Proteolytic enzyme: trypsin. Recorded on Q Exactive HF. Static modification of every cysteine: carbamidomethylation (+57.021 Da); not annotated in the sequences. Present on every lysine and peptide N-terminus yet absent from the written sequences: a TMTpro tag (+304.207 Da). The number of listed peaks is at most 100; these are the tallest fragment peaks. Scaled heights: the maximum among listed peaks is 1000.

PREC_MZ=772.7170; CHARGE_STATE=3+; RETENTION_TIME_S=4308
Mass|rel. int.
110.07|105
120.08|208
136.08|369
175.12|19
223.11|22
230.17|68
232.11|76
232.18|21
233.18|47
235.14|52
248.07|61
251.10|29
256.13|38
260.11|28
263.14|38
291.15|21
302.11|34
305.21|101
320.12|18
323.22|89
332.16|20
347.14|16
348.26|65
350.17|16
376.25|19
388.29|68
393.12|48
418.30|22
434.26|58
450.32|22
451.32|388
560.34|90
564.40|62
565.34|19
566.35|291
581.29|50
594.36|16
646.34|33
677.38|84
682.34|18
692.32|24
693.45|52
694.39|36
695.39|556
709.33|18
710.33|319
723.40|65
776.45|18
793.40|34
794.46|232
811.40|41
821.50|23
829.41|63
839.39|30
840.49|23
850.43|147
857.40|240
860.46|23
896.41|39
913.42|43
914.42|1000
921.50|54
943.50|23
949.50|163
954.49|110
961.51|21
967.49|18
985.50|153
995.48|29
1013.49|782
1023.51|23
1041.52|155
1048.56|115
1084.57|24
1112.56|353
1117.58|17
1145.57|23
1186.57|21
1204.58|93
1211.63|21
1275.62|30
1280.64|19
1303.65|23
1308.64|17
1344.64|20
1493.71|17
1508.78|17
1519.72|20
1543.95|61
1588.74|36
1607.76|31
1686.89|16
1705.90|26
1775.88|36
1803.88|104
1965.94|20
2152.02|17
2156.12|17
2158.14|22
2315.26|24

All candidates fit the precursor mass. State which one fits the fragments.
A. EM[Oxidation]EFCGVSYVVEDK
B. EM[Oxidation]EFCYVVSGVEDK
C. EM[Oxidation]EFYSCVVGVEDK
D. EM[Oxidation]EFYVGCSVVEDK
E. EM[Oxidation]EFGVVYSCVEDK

Answer: E
Number of matched b and y ions: 8 for A, 8 for B, 8 for C, 8 for D and 16 for E.

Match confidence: confident
Peak assignments: imm(F) = 120.08, imm(Y) = 136.08, internal YS-28 = 223.11, internal CV-28 = 232.11, internal VY-28 = 235.14, internal SC = 248.07, internal YS = 251.10, internal CV = 260.11, internal VY = 263.14, whole tag = 305.21, internal VYS-18 = 332.16, internal SCV = 347.14, internal VYS = 350.17, b1 = 434.26, y1 = 451.32, y2 = 566.35, b2 = 581.29, b3-64 = 646.34, y3-18 = 677.38, a3 = 682.34, b3-18 = 692.32, y3 = 695.39, b3 = 710.33, y4-18 = 776.45, b4-64 = 793.40, y4 = 794.46, a4 = 829.41, b4-18 = 839.39, b5-64 = 850.43, b4 = 857.40, b5-18 = 896.41, b5 = 914.42, b6-64 = 949.50, y5 = 954.49, a6 = 985.50, b6-18 = 995.48, b6 = 1013.49, y6-18 = 1023.51, y6 = 1041.52, b7-64 = 1048.56, a7 = 1084.57, b7 = 1112.56, y7-18 = 1186.57, y7 = 1204.58, b8-64 = 1211.63, b8 = 1275.62, y8 = 1303.65, b9-18 = 1344.64